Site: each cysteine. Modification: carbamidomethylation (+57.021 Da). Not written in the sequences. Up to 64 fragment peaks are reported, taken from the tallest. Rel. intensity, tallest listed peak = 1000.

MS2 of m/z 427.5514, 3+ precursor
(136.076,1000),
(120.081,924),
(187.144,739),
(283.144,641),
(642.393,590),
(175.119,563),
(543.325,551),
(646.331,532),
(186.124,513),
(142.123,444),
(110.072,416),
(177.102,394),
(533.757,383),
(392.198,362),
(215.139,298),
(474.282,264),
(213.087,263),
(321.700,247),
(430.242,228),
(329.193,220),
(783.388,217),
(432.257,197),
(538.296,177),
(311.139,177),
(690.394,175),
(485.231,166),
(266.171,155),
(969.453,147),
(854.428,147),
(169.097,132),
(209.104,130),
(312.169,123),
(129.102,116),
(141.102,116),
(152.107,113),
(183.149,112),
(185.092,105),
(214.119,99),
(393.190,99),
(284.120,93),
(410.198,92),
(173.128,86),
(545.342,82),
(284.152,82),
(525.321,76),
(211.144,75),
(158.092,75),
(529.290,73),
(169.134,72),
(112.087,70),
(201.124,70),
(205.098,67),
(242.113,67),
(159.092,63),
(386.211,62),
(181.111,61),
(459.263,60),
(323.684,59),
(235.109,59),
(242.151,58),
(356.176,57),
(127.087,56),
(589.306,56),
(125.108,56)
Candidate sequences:
1. ITPDAHGDWLR 0.99
Modifications: none | Precursor error: +1.1 ppm | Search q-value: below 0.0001 | Protein: Restriction/modification enzyme (MXAN_1808, Q1DBB9) | Position in protein: 1206-1216 | Protein's organism: Myxococcus xanthus | Measured neutral mass: 1279.632 Da
Assignments:
  110.072 immonium H
  112.087 immonium R-NH3
  158.092 y(1)-NH3+
  159.092 immonium W
  175.119 y(1)+
  187.144 a(2)+
  215.139 b(2)+
  356.176 y(9)+++
  392.198 y(6)++
  474.282 y(3)+
  485.231 y(8)++
  533.757 y(9)++
  589.306 y(4)+
  646.331 y(5)+
  783.388 y(6)+
  854.428 y(7)+
  969.453 y(8)+

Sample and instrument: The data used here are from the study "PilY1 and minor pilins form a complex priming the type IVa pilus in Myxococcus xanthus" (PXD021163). The sample comes from Myxococcus xanthus DK 1622. Sample details: strain: DK1622 derivative. Digestion enzyme: trypsin. What were the spectra measured on? Q Exactive.